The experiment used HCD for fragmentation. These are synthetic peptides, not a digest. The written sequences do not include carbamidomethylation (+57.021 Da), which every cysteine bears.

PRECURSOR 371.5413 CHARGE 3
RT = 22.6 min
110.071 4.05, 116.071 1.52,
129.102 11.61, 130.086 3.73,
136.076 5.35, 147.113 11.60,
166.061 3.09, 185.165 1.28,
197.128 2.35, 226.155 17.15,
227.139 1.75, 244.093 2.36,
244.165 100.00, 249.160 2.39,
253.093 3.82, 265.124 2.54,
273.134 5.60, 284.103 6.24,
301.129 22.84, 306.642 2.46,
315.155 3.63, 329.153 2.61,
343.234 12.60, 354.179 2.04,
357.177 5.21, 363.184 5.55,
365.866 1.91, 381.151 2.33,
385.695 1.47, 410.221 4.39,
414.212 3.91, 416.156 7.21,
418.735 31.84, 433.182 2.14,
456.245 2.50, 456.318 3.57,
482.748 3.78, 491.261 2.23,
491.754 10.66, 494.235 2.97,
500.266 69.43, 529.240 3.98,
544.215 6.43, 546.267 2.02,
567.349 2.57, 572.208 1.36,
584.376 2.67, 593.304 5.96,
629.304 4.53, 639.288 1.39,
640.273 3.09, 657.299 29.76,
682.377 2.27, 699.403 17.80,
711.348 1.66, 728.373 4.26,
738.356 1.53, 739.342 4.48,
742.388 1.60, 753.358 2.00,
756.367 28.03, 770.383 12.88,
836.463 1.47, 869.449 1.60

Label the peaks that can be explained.
147.113 (y1), 244.165 (y2), 343.234 (y3), 456.318 (y4), 584.376 (y5), 699.403 (y6), 836.463 (y7), 418.735 (y7++), 500.266 (y8++), 414.212 (b3), 529.240 (b4), 265.124 (b4++), 657.299 (b5), 329.153 (b5++), 770.383 (b6), 385.695 (b6++), 869.449 (b7), 129.102 (y1-H2O), 130.086 (y1-NH3), 226.155 (y2-H2O), 227.139 (y2-NH3), 567.349 (y5-NH3), 682.377 (y6-NH3), 410.221 (y7-NH3++), 491.261 (y8-H2O++), 491.754 (y8-NH3++), 639.288 (b5-H2O), 640.273 (b5-NH3), 753.358 (b6-NH3), 249.160 (a2), 629.304 (a5), 742.388 (a6), 365.866 (p-NH3+++), 197.128 (internal VP), 244.093 (internal DQ), 253.093 (internal HD), 273.134 (internal YH-CO), 301.129 (internal YH), 357.177 (internal DQL), 381.151 (internal HDQ), 416.156 (internal YHD), 456.245 (internal DQLV), 494.235 (internal HDQL), 544.215 (internal YHDQ), 110.071 (H immonium), 136.076 (Y immonium)

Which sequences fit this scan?
IYHDQLVPK, 99%

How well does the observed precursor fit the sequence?
The theoretical m/z is 371.5415, which gives an error of -0.5 ppm.

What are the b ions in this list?
b3, b4, b5, b6 and b7.

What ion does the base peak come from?
For m/z 244.165, the assignment is y2: the last 2 residues (PK), charge 1+.